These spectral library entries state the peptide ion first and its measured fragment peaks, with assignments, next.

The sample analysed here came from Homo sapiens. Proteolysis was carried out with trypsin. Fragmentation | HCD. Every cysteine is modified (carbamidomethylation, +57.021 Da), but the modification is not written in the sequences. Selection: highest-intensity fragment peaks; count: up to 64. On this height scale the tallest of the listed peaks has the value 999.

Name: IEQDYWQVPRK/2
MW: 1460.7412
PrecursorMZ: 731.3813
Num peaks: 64
129.103 64 y1-H2O
136.076 258 immonium Y
147.113 36 y1
159.092 35 immonium W
171.113 60
175.119 54
199.109 56
215.139 314 a2
221.610 32
240.098 68
243.134 281 b2
243.939 29
244.094 155 int. QD
248.046 34
248.210 32
272.172 75
284.010 51
291.814 36
301.045 32
312.192 231
338.690 43
355.125 75 int. EQD-H2O
371.194 76 b3
373.136 49 int. EQD
400.268 999 y3
411.259 71
478.982 38
485.312 60
486.218 163 b4
488.773 48 y7^2+
495.288 51
496.997 58
499.337 327 y4
502.267 67
539.630 44
582.334 194
601.310 184 y9-H2O^2+
601.815 276
610.317 173 y9^2+
627.394 390 y5
652.332 41
666.334 67 y10-NH3^2+
670.346 56
674.827 58 y10^2+
702.361 53
704.844 43
714.389 78
715.374 77
722.871 64 p-NH3^2+
813.476 548 y6
848.407 45
865.493 585
871.370 46
969.384 52
976.537 425 y7
978.553 65
1050.582 249
1051.577 253
1062.503 62 b8
1091.561 321 y8
1149.640 72
1150.654 101
1219.621 300 y9
1364.898 50
Match confidence: very high

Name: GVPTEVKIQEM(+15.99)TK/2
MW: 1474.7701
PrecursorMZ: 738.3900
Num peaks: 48
129.102 80 a2
147.112 22 y1
157.096 17 b2
171.113 20 int. PT-CO
181.097 18 int. PT-H2O
197.127 11 int. VP
199.107 52 int. PT
215.136 14
248.159 17 y2
310.138 23 int. PTE-H2O
328.150 74 int. PTE
353.180 16
399.221 23
427.217 82 int. VPTE
466.229 15 b5-H2O
468.968 11
484.242 16 b5
524.239 16 y4
555.313 38 int. PTEVK
561.293 23 y9^2+
579.821 16 y10-CH4SO^2+
611.820 24 y10^2+
612.320 25 y10^2+ iso1
619.339 47
628.347 279 y11-CH4SO^2+
638.334 13
651.338 97 y11-H2O^2+
652.296 41 y5
660.345 999 y11^2+
669.414 13
695.298 15
701.381 19 y6-CH4SO
706.390 94 p-CH4SO^2+
707.925 17
729.372 24
729.888 17
765.380 90 y6
766.374 49
829.480 39 y7-CH4SO
891.455 20
893.473 119 y7
928.532 19
978.431 43
992.535 98 y8
1121.575 46 y9
1222.642 40 y10
1309.476 15
1319.685 59 y11
Match confidence: very high

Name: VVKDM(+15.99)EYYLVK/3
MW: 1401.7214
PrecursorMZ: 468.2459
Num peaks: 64
111.014 23
111.044 30
119.048 19
120.081 33
129.102 999 y1-H2O
130.086 276 y1-NH3
136.075 312 immonium Y
147.112 467 y1
148.095 16
159.113 16
171.148 511 a2
175.119 46
175.421 16
183.148 26
185.163 35
187.142 22
199.144 39 b2
201.122 124
211.142 26
226.117 42
228.170 163 y2-H2O
244.128 25 int. KD
246.180 268 y2
248.160 19
249.158 44 int. YL-CO
263.069 28 int. DM(+15.99)
277.154 122 int. YL
299.137 28 int. YY-CO
327.131 35 int. YY
345.906 21
352.700 20
359.263 131 y3
418.244 25
432.224 21
433.866 26
438.163 33
502.204 30
520.208 37 int. KDM(+15.99)E
522.328 151 y4
536.811 28
570.799 126 y9-CH4SO^2+
594.285 29 y9-NH3^2+
594.783 33 y9-NH3^2+ iso1
602.797 322 y9^2+
619.274 41
620.336 29 y10-CH4SO^2+
620.833 44
640.630 28
643.194 28
652.335 202 y10^2+
653.323 28
685.391 87 y5
758.301 27
782.336 53
846.331 44
881.400 30 b7
897.466 31 y7-CH4SO
945.390 32
959.414 39
994.482 86
1012.495 214 y8-CH4SO
1058.474 50 y8-H2O
1076.484 172 y8
1078.481 39
Match confidence: very high